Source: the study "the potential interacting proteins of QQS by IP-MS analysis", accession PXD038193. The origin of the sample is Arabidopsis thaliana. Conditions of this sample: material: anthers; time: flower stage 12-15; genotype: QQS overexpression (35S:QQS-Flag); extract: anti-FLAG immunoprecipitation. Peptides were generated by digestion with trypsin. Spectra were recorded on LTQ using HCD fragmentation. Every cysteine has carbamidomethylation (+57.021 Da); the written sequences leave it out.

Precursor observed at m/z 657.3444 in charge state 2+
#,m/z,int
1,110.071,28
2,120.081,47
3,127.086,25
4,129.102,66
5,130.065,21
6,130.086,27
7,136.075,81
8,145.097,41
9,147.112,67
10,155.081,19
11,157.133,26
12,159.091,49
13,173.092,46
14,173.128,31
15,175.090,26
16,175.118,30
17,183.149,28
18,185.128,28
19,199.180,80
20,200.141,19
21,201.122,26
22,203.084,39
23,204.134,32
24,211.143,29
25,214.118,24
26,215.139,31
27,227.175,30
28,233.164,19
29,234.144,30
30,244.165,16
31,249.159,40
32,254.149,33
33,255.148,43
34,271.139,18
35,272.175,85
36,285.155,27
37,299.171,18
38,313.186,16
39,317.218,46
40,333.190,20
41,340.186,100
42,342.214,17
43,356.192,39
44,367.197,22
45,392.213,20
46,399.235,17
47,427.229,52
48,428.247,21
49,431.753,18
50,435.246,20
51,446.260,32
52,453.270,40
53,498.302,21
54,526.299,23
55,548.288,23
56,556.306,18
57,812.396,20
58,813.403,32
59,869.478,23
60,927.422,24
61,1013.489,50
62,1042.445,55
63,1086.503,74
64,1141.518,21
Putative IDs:
1. AMIEHNLLSASK - probable
Modifications: none
Molecular formula: C56H96N16O18S
Mass error: -5.1 ppm
Intensity explained: 17%
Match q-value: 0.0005
Measured neutral mass: 1312.674 Da
Stretches of unproven order: A1-M2, I3-E4, H5-L8, S9-A10
Matched peaks:
mz,ion
147.112,y1
234.144,y2
392.213,y4
869.478,y8
435.246,y8^2
556.306,y10^2
203.084,b2
129.102,y1-18
130.086,y1-17
175.090,a2
110.071,immonium H